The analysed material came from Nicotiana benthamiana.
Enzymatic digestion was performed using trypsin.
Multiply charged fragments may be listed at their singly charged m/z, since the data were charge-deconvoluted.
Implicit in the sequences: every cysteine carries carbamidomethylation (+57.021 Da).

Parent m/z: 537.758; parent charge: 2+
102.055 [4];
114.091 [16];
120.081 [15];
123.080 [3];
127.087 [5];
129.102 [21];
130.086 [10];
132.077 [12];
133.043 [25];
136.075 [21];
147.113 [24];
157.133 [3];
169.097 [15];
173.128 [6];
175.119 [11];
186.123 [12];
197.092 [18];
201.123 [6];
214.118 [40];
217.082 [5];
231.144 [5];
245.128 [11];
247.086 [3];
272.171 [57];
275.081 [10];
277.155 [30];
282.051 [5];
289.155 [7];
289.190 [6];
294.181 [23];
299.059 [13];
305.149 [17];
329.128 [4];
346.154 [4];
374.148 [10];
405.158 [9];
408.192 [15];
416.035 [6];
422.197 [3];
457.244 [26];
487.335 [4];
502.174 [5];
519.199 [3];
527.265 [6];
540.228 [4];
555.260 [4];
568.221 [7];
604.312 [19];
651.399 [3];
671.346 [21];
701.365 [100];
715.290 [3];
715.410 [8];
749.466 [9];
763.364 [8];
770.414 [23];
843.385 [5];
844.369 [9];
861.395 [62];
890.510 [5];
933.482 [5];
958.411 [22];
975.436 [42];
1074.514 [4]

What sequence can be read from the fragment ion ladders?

The precursor's neutral mass is 1073.501 Da, given m/z 537.758 and charge 2+.

y ions: C-terminus first, starting mass water plus a proton (19.018):
y1 147.113: +128.095 = K
y2 294.181: +147.068 = F
y3 457.244: +163.063 = Y
y4 604.312: +147.068 = F
y5 701.365: +97.053 = P
y6 861.395: +160.030 = C(+57.02)
y7 975.436: +114.041 = N
The gap from the last y ion to the whole peptide (MH+) is 99.07, which corresponds to V

b ladder, read from the N-terminal end, beginning with a proton (1.007):
b2 214.118: +213.111 = tentatively G + R, or N + V, order unknown
b3 374.148: +160.030 = C(+57.02)

VNCPFYFK matches; calculated mass 1073.500 Da.

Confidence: confident, 99%
Annotated peaks: 701.365 (y5), 861.395 (y6), 975.436 (y7), 214.118 (b2), 277.155 (y2-NH3), 457.244 (y3), 133.043 (imm C(cam)), 147.113 (y1), 294.181 (y2), 958.411 (y7-NH3), 129.102 (y1-H2O), 136.075 (imm Y), 604.312 (y4), 197.092 (b2-NH3), 120.081 (imm F), 408.192 (int. PFY), 186.123 (a2), 245.128 (int. PF), 275.081 (int. NC), 130.086 (y1-NH3), 374.148 (b3), 405.158 (int. CPF), 844.369 (y6-NH3), 568.221 (int. CPFY), 1074.514 (p), 555.260 (int. PFYF), 346.154 (a3), 247.086 (int. NC-CO), 519.199 (int. NCPF)